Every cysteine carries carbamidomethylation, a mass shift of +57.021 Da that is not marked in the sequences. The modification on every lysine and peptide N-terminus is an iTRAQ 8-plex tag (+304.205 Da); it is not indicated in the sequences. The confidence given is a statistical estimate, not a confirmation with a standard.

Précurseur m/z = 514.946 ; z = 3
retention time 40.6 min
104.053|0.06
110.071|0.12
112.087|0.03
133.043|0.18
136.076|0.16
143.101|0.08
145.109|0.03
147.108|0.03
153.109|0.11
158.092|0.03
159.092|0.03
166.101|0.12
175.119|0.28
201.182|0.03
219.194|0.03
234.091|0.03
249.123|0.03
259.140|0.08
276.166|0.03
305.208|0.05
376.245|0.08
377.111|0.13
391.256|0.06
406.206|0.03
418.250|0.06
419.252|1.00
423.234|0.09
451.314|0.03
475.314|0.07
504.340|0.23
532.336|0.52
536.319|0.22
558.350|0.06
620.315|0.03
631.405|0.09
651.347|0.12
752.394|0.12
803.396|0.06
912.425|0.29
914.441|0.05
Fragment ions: 112.087 immonium R-NH3, 133.043 immonium C(cam), 158.092 y1-NH3, 175.119 y1, 249.123 int FT, 259.140 y2-NH3, 276.166 y2, 377.111 int CTD, 391.256 a1, 406.206 y3-NH3, 419.252 b1, 423.234 y3, 504.340 a2, 532.336 b2, 536.319 y4, 631.405 b3, 651.347 y5, 752.394 y6, 912.425 y7
Likeliest peptide: NLVCTDLFTR (0.99)
Mods: only the fixed ones
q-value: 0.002
Neutral mass: 1541.816 Da
Residues whose order the peaks leave open: none

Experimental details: The sample was digested using trypsin. For these measurements the instrument was Q Exactive.